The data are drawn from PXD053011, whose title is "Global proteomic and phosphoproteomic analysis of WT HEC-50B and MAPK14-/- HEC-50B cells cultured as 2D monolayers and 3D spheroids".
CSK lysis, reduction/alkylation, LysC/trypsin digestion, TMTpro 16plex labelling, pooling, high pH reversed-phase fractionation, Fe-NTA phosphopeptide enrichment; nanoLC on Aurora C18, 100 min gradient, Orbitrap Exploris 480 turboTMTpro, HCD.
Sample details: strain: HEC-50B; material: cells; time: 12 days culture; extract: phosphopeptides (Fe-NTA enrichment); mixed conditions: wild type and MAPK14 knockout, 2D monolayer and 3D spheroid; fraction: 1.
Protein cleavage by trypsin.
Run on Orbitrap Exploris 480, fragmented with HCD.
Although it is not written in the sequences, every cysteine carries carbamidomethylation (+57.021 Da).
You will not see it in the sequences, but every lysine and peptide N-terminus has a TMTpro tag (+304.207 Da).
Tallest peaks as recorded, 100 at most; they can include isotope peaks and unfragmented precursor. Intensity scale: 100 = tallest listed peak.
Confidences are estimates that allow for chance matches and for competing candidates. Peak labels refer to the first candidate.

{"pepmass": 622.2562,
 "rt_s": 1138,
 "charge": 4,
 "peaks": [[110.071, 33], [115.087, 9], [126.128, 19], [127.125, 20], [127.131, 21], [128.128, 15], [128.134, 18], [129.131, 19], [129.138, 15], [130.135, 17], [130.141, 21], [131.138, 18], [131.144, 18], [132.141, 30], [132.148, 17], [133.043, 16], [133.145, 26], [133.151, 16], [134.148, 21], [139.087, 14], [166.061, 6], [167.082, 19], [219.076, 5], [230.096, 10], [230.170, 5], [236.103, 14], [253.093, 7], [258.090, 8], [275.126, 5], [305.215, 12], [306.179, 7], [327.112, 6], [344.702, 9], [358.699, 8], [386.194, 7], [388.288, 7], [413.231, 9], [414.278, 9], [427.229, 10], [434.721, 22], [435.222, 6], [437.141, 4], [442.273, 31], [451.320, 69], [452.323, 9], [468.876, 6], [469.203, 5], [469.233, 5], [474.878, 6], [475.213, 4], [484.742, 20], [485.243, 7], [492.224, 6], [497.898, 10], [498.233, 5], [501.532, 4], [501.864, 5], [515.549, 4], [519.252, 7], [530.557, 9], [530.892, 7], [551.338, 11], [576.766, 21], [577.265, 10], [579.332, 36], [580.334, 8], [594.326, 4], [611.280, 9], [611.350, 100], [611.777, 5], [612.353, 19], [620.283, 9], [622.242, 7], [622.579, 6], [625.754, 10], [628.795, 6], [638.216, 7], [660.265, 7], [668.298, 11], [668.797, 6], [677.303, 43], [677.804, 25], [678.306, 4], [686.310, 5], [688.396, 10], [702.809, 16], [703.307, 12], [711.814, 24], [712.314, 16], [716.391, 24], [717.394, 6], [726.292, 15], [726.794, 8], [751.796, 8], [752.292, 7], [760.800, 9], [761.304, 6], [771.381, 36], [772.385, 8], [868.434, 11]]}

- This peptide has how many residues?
  It contains 14 residues.

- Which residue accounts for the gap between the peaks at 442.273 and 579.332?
  The gap equals 137.059 and corresponds to histidine (H), which has a residue mass of 137.059.

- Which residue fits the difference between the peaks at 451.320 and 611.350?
  The gap amounts to 160.030; the matching residue is cysteine (C) with carbamidomethylation at residue mass 160.031.

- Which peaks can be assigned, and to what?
  m/z 451.320: y1 +K
m/z 611.350: y2 +C
m/z 306.179: y2 2+
m/z 771.381: y3 +C
m/z 386.194: y3 2+
m/z 868.434: y4 +P
m/z 434.721: y4 2+
m/z 442.273: b1 +H
m/z 579.332: b2 +H
m/z 716.391: b3 +H
m/z 358.699: b3 2+
m/z 427.229: b4 2+ +H
m/z 484.742: b5 2+ +D
m/z 625.754: b7 2+ +S[+79.9663]D
m/z 726.292: b9 2+ +SN
m/z 594.326: y2-NH3
m/z 469.233: y5-H3PO4 2+
m/z 519.252: b6-H3PO4 2+
m/z 576.766: b7-H3PO4 2+
m/z 620.283: b8-H3PO4 2+
m/z 660.265: b8-H2O 2+
m/z 677.303: b9-H3PO4 2+
m/z 760.800: b10-H3PO4 2+
m/z 414.278: a1
m/z 551.338: a2
m/z 688.396: a3
m/z 230.096: int(PC-CO)
m/z 253.093: int(HD)
m/z 258.090: int(PC)
m/z 275.126: int(HH)
m/z 110.071: H immonium
m/z 133.043: C(cam) immonium
m/z 305.215: intact tag
m/z 126.128: tag reporter
m/z 127.125: tag reporter
m/z 127.131: tag reporter
m/z 128.128: tag reporter
m/z 128.134: tag reporter
m/z 129.131: tag reporter
m/z 129.138: tag reporter
m/z 130.135: tag reporter
m/z 130.141: tag reporter
m/z 131.138: tag reporter
m/z 131.144: tag reporter
m/z 132.141: tag reporter
m/z 132.148: tag reporter
m/z 133.145: tag reporter
m/z 133.151: tag reporter
m/z 134.148: tag reporter
m/z 435.222: y4 2+ 13C
m/z 452.323: y1 13C
m/z 485.243: b5 2+ 13C
m/z 577.265: b7-H3PO4 2+ 13C
m/z 580.334: b2 13C
m/z 612.353: y2 13C
m/z 677.804: b9-H3PO4 2+ 13C
m/z 678.306: b9-H3PO4 2+ 13C2
m/z 717.394: b3 13C
m/z 726.794: b9 2+ 13C
m/z 761.304: b10-H3PO4 2+ 13C
m/z 772.385: y3 13C

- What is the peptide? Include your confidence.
  1) HHHHDS[+79.9663]DSNS[+79.9663]PCCK, probability 0.95